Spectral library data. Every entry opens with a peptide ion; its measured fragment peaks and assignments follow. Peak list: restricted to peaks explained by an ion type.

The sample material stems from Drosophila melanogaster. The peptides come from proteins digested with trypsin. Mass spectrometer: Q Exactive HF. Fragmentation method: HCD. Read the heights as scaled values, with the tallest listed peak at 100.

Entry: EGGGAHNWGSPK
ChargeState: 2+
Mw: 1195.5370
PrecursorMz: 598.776
mz_values: [84.082, 110.072, 129.103, 130.087, 147.113, 169.061, 226.155, 244.166, 283.106, 331.200, 370.211, 388.219, 413.202, 491.202, 505.747, 509.214, 574.304, 589.772, 605.243, 623.257, 670.329, 688.339, 791.322, 809.338, 825.403, 866.356, 935.376, 953.376]
intensity_values: [12, 14, 26, 7, 19, 8, 22, 100, 12, 12, 8, 13, 18, 15, 15, 11, 19, 78, 17, 12, 8, 30, 10, 10, 30, 9, 29, 25]
assignment: ["K-NH3 immonium", "H immonium", "y1-H2O", "y1-NH3", "y1", "b2-H2O", "y2-H2O", "y2", "b4-H2O", "y3", "y4-H2O", "y4", "y7++", "b6-H2O", "y10++", "b6", "y5", "precursor-H2O++", "b7-H2O", "b7", "y6-H2O", "y6", "b8-H2O", "b8", "y7", "b9", "b10-H2O", "b10"]
Conf.: 99%

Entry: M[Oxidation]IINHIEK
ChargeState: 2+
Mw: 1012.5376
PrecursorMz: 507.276
mz_values: [86.097, 233.132, 258.142, 261.126, 365.195, 389.237, 475.275, 526.299, 625.318, 640.340, 753.429, 866.503]
intensity_values: [20, 94, 18, 22, 26, 15, 75, 22, 29, 19, 100, 22]
assignment: ["L/I immonium", "a2", "y2-H2O", "b2", "int(INH)", "y3", "precursor-CH4SO++", "y4", "b5", "y5", "y6", "y7"]
Conf.: 99%

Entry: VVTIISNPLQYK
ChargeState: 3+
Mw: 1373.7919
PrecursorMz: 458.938
mz_values: [101.071, 129.103, 130.087, 136.076, 147.113, 171.149, 183.149, 187.145, 199.144, 201.124, 211.144, 215.139, 282.181, 300.192, 310.175, 324.690, 339.204, 395.265, 413.278, 420.225, 421.209, 438.236, 502.267, 551.321, 648.373, 762.418, 849.442, 945.494, 962.535]
intensity_values: [14, 18, 12, 19, 21, 91, 14, 91, 30, 17, 9, 34, 30, 27, 24, 26, 35, 29, 13, 20, 24, 23, 9, 28, 100, 11, 23, 8, 18]
assignment: ["Q immonium", "y1-H2O", "y1-NH3", "Y immonium", "y1", "a2", "int(PL-CO)", "int(TI-CO)", "b2", "int(VT)", "int(PL)", "int(TI)", "b3-H2O", "b3", "y2", "y5++", "int(PLQ)", "b4-H2O", "b4", "y3-H2O", "y3-NH3", "y3", "int(PLQY)", "y4", "y5", "y6", "y7", "y8-NH3", "y8"]
Conf.: 99%

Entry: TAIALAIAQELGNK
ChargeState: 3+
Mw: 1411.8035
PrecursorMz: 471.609
mz_values: [101.071, 129.102, 130.086, 145.098, 147.113, 157.134, 173.092, 185.129, 200.103, 244.130, 256.166, 261.156, 286.177, 298.213, 318.178, 329.145, 335.680, 339.203, 357.214, 369.251, 431.261, 452.288, 523.325, 541.336, 560.306, 654.417, 670.352, 671.338, 688.363, 759.401, 872.487]
intensity_values: [20, 61, 21, 63, 28, 31, 33, 46, 21, 15, 33, 19, 24, 16, 59, 14, 13, 18, 46, 23, 57, 21, 48, 74, 66, 15, 17, 54, 48, 100, 17]
assignment: ["Q immonium", "y1-H2O", "y1-NH3", "a2", "y1", "int(AI-CO)", "b2", "int(AI)", "int(AQ)", "y2-NH3", "int(AIA)", "y2", "b3", "int(IAL)", "y3", "int(AQE)", "y6-H2O++", "b4-H2O", "b4", "int(AIAL)", "y4", "b5-H2O", "b6-H2O", "b6", "y5", "b7", "y6-H2O", "y6-NH3", "y6", "y7", "y8"]
Conf.: 99%

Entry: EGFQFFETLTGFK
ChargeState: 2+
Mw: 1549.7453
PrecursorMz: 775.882
mz_values: [120.081, 147.113, 169.062, 187.072, 276.135, 294.182, 316.131, 333.156, 334.141, 351.206, 444.188, 452.252, 462.202, 565.335, 591.260, 600.316, 609.276, 666.381, 795.428, 924.487, 942.496, 1089.562, 1200.596, 1217.627, 1364.697]
intensity_values: [100, 10, 6, 13, 30, 6, 16, 29, 10, 20, 22, 34, 7, 13, 12, 8, 5, 29, 46, 7, 98, 94, 21, 16, 6]
assignment: ["F immonium", "y1", "b2-H2O", "b2", "int(FQ)", "y2", "b3-H2O", "int(GFQ)", "b3", "y3", "b4-H2O", "y4", "b4", "y5", "b5-H2O", "y10-H2O++", "b5", "y6", "y7", "y8-H2O", "y8", "y9", "y10-NH3", "y10", "y11"]
Conf.: 99%

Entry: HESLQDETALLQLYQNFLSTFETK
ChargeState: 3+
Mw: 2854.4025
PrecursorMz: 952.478
mz_values: [242.151, 248.161, 359.193, 377.206, 461.700, 470.704, 497.218, 506.223, 524.273, 562.767, 595.286, 619.309, 625.323, 710.311, 712.355, 739.882, 825.438, 839.355, 922.393, 940.402, 972.508, 993.426, 1011.443, 1086.551, 1096.530, 1124.527, 1197.583, 1214.611, 1237.613, 1365.670, 1377.673, 1478.753, 1490.767, 1601.784, 1618.807]
intensity_values: [17, 17, 8, 10, 16, 9, 41, 15, 18, 19, 11, 16, 18, 11, 52, 12, 28, 14, 14, 17, 26, 17, 92, 46, 10, 100, 20, 34, 44, 34, 61, 20, 29, 11, 16]
assignment: ["int(LQ)", "y2", "y3-H2O", "y3", "b8-H2O++", "b8++", "b9-H2O++", "b9++", "y4", "b10++", "b5", "b11++", "y5", "b6", "y6", "b13++", "y7", "b7", "b8-H2O", "b8", "y8", "b9-H2O", "b9", "y9", "a10", "b10", "y10-NH3", "y10", "b11", "b12", "y11", "b13", "y12", "y13-NH3", "y13"]
Conf.: 99%